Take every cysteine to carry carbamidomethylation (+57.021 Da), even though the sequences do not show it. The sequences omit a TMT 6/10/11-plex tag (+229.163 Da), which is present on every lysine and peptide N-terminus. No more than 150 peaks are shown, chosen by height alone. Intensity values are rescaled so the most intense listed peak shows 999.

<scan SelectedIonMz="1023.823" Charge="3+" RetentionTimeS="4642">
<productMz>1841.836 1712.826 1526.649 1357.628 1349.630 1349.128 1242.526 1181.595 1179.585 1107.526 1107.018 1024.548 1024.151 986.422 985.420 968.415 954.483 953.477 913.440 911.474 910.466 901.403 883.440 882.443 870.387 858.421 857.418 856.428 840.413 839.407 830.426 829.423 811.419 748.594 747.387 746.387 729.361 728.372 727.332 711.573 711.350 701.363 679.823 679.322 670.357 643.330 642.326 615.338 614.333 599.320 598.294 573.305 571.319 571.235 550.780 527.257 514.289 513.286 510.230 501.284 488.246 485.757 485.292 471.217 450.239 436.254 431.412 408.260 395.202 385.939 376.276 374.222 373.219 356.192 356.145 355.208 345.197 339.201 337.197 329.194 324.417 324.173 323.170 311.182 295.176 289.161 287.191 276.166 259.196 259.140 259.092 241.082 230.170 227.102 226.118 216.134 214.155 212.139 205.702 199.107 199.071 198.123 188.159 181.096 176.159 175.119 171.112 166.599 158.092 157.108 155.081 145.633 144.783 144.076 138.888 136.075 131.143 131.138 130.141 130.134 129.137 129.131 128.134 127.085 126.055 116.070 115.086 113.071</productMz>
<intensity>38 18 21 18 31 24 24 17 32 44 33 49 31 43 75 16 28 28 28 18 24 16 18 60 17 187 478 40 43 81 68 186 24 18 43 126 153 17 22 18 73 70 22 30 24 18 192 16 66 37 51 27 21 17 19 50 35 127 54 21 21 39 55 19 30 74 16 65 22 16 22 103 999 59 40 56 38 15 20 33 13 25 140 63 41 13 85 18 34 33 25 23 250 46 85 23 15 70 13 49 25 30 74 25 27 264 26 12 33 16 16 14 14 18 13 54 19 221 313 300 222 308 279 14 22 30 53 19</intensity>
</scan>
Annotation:
y1: 175.119
y2: 276.166
y3: 373.219
y4: 488.246
y8 2+: 450.239
y9 2+: 485.757
y12: 1357.628
y12 2+: 679.322
y20 2+: 1107.018
b1: 287.191
b3: 513.286
b4: 642.326
b5: 729.361
b6: 857.418
b9: 1179.585
b14: 1712.826
b23 2+: 1349.128
y1-H2O: 157.108
y1-NH3: 158.092
y2-NH3: 259.140
y3-H2O: 355.208
y3-NH3: 356.192
y4-NH3: 471.217
y6-NH3: 728.372
y8-NH3: 882.443
y9-NH3: 953.477
b5-H2O: 711.350
b6-H2O: 839.407
a1: 259.196
a3: 485.292
a4: 614.333
a5: 701.363
a6: 829.423
internal PG-CO: 127.085
internal PG: 155.081
internal PT-CO: 171.112
internal PT-H2O: 181.096
internal QP-CO: 198.123
internal PT: 199.107
internal QP: 226.118
internal PE: 227.102
internal EE-H2O: 241.082
internal EE: 259.092
internal QPP: 323.170
internal PQL: 339.201
internal PEE: 356.145
internal PPQL: 436.254
internal PGTRD: 527.257
internal PEESQ: 571.235
internal PQLYA: 573.305
internal PPQLY: 599.320
internal PPQLYA: 670.357
immonium Y: 136.075
tag ion: 230.170
reporter: 128.134
reporter: 129.131
reporter: 129.137
reporter: 130.134
reporter: 130.141
reporter: 131.138
reporter: 131.143
internal QPP M+1: 324.173
y3 M+1: 374.222
b3 M+1: 514.289
a4 M+1: 615.338
b4 M+1: 643.330
y12 2+ M+1: 679.823
a6 M+1: 830.426
b6-H2O M+1: 840.413
b6 M+1: 858.421
y8-NH3 M+1: 883.440
y9-NH3 M+1: 954.483
y20 2+ M+1: 1107.526
b23 2+ M+1: 1349.630
Call: GPEESQPPQLYAADEEEAPGTRDPTR, 99%
Elemental formula: C127[13C]4H202N35[15N]O49 | Calculated monoisotopic mass: 3068.4526 Da | Intensity explained: 80% | Bond coverage: 13 of 25 | Protein's organism: Homo sapiens | Precursor neutral mass: 3068.447 Da

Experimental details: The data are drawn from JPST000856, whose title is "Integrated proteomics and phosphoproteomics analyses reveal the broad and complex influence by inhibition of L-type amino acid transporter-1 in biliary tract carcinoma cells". Species sampled: Homo sapiens. Sample conditions: strain: KKU-213; material: biliary tract cancer cells; extract: whole proteome. Digestion enzyme: trypsin. The instrument used was Q Exactive.